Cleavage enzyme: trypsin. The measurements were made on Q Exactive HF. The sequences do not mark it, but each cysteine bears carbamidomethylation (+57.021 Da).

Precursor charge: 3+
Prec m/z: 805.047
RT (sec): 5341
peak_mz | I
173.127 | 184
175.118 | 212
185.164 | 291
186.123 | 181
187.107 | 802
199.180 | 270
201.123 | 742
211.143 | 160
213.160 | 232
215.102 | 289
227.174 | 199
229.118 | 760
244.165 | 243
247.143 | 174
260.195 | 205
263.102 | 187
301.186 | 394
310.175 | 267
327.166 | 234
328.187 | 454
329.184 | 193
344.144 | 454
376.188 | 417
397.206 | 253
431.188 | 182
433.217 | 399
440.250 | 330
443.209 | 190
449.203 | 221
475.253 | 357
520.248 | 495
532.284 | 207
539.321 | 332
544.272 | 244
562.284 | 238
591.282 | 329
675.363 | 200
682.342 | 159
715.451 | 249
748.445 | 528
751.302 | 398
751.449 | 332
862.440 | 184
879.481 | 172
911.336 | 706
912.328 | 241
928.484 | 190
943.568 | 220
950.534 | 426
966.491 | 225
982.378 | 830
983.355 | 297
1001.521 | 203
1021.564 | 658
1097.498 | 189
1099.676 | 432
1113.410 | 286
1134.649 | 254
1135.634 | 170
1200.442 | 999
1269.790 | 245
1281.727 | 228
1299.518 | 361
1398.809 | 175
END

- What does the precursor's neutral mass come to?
  2412.119 Da, obtained as 3 × (m/z − 1.00728).

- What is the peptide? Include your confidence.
  SVFDLLPSAALVSMACCASGSNR 99%

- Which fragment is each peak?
  y1 at 175.118, b2 at 187.107, internal PSAA at 327.166, y3 at 376.188, b4-H2O at 431.188, y4 at 433.217, internal PSAAL at 440.250, b4 at 449.203, internal VFDL at 475.253, y5 at 520.248, b5-H2O at 544.272, b5 at 562.284, y6 at 591.282, b6 at 675.363, y7 at 751.302, y8 at 911.336, y9 at 982.378, b10 at 1001.521, y10 at 1113.410, y11 at 1200.442, y12 at 1299.518

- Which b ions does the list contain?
  b2, b4, b5, b6 and b10.

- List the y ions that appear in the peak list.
  y1, y3, y4, y5, y6, y7, y8, y9, y10, y11 and y12.